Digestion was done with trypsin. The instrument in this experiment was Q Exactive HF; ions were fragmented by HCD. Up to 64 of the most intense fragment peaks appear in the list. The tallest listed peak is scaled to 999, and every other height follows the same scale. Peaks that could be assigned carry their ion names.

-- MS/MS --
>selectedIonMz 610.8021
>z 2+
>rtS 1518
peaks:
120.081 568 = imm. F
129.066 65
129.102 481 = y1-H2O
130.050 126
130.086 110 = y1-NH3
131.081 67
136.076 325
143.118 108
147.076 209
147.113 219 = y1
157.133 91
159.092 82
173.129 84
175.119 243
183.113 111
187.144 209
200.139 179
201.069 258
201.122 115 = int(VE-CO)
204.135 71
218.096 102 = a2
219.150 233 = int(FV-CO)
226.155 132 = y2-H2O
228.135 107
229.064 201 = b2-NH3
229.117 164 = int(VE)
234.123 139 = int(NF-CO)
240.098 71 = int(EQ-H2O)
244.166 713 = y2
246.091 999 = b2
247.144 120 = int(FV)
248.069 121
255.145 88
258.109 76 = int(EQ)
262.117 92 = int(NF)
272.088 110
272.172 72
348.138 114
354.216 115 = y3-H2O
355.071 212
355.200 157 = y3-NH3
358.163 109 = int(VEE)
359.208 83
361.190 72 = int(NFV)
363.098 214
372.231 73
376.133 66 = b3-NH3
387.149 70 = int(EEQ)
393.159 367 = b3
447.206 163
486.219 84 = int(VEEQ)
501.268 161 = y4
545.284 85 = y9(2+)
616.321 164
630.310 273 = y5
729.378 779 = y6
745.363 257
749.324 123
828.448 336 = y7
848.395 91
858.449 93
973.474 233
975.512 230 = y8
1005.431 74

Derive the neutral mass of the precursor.
The value is 1219.590 Da, the product of (m/z − 1.00728) and 2.

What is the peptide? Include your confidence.
MNFVVEEQPK, very strong